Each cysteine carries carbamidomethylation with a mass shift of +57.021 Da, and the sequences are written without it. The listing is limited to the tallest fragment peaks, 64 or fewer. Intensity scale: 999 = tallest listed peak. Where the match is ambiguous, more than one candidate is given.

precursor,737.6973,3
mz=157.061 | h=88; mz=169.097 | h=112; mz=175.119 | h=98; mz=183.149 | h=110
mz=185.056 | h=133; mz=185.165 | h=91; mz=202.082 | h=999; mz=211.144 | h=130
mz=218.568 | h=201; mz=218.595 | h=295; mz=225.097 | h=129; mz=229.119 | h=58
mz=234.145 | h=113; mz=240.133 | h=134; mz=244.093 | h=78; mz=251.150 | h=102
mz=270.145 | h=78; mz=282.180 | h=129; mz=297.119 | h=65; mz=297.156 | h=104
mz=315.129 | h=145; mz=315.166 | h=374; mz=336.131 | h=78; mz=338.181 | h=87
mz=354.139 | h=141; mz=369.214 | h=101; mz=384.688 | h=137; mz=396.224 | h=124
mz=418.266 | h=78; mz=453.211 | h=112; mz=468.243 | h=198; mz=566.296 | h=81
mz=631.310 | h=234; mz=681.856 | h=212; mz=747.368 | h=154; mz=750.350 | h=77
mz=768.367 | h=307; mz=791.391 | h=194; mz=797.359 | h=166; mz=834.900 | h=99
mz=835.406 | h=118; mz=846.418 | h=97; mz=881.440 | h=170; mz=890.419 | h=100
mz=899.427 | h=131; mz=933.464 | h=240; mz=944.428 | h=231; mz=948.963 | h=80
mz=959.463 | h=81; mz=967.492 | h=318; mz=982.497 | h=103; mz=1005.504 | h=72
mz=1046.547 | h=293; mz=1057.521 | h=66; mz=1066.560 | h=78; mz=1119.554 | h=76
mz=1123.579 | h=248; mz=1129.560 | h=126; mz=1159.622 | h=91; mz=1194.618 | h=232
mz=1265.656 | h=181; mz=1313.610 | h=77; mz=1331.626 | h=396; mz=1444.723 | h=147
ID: SNLVESHISDFTLHYSFSK
Match probability: 0.99
Other candidates: none in contention
Molecular formula: C100H147N25O32 | Calculated monoisotopic mass: 2210.0644 Da | Error: +2.6 ppm | Explained intensity: 56% | Cleavages seen: 15 of 18 | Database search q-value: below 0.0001
Interpreted peaks: 185.056 (b2-NH3); 202.082 (b2); 225.097 (internal SH); 229.119 (internal VE); 234.145 (y2); 251.150 (internal HI); 297.156 (b3-H2O); 315.166 (b3); 336.131 (internal ESH-H2O); 338.181 (internal SHI); 354.139 (internal ESH); 384.688 (y6^2); 396.224 (b4-H2O); 453.211 (internal VESH); 468.243 (y4); 631.310 (y5); 750.350 (b7-NH3); 768.367 (y6); 791.391 (y13^2); 834.900 (y14^2); 835.406 (y14^2 iso1); 881.440 (y7); 890.419 (y15-H2O^2); 899.427 (y15^2); 948.963 (y16^2); 967.492 (b9); 982.497 (y8); 1005.504 (y17^2); 1129.560 (y9); 1313.610 (b12-NH3); 1331.626 (y11); 1444.723 (y12)
Likely interfering peptide: LPAAGVGDMFVATVK (2+, m/z 738.40): 211.144 (b2); 282.180 (b3); 418.266 (y4); 959.463 (b10); 1066.560 (y10); 1123.579 (y11); 1194.618 (y12); 1265.656 (y13)

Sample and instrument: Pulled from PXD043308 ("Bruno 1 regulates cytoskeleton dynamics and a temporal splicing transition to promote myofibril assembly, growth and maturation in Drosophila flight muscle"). Species: Drosophila melanogaster. The peptides result from digestion with trypsin. Recorded with HCD fragmentation (instrument: Q Exactive HF).